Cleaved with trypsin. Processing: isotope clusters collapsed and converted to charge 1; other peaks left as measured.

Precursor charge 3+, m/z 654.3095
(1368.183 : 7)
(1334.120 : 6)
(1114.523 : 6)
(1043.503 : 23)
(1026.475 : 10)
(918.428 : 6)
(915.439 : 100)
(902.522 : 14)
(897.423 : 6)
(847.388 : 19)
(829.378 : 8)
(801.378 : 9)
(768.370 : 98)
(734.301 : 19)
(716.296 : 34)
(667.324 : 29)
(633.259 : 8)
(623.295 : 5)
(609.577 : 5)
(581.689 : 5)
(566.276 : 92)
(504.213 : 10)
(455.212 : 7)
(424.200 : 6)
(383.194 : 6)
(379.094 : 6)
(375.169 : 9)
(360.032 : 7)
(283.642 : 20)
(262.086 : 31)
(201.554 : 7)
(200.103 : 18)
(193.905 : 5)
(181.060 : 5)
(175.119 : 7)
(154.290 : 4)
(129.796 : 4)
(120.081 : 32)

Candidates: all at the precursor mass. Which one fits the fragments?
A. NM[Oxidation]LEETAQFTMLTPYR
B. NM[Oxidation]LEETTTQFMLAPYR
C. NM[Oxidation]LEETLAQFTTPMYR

Choice C (NM[Oxidation]LEETLAQFTTPMYR). Matching b and y ions: 6 for A, 6 for B and 14 for C.

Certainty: confident
What each peak is:
175.119: y1+
566.276: y4+
283.642: y4++
667.324: y5+
768.370: y6+
915.439: y7+
1043.503: y8+
262.086: b2+
375.169: b3+
504.213: b4+
633.259: b5+
734.301: b6+
847.388: b7+
918.428: b8+
897.423: y7-H2O+
1026.475: y8-NH3+
716.296: b6-H2O+
829.378: b7-H2O+
200.103: internal AQ
120.081: Imm-F